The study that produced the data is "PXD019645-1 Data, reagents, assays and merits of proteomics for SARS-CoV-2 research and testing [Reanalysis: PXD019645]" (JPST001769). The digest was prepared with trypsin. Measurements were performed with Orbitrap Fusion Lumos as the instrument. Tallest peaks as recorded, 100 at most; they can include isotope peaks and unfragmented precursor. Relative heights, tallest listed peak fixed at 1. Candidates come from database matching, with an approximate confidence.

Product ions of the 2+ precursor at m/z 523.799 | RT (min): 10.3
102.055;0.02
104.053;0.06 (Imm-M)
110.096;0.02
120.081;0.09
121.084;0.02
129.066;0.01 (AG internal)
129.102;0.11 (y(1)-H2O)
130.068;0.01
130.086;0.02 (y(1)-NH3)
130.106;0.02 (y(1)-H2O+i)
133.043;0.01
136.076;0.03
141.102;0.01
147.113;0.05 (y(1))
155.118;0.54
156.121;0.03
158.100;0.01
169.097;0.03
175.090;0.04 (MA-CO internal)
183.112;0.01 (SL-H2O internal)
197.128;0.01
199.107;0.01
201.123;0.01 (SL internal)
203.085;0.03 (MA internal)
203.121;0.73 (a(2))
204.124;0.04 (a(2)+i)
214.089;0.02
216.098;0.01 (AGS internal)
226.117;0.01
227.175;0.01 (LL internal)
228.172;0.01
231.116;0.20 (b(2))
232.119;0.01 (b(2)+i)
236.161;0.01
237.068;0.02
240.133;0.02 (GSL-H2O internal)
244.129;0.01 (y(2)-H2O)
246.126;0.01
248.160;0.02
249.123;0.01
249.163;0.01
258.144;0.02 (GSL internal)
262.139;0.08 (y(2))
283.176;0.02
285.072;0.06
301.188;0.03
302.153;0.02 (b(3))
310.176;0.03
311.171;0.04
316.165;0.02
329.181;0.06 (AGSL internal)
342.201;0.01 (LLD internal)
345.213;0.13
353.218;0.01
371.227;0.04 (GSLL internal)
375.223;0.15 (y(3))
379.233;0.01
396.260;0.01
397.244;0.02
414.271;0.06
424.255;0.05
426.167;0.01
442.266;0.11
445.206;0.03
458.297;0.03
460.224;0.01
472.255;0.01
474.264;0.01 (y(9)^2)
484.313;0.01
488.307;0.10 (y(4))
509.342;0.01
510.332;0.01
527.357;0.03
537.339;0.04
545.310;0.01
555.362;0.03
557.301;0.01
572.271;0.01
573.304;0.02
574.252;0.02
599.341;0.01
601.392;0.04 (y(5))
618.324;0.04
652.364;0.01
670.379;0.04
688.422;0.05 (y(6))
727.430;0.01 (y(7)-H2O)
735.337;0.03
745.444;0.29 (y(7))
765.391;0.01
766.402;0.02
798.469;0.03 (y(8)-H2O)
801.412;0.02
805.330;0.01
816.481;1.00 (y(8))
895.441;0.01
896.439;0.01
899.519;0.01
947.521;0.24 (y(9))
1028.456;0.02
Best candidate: VMAGSLLLDK - 99%
Molecular formula: C46H83N11O14S; Calculated mass: 1045.5842 Da; Matched intensity: 63%; Bond coverage: 9 of 9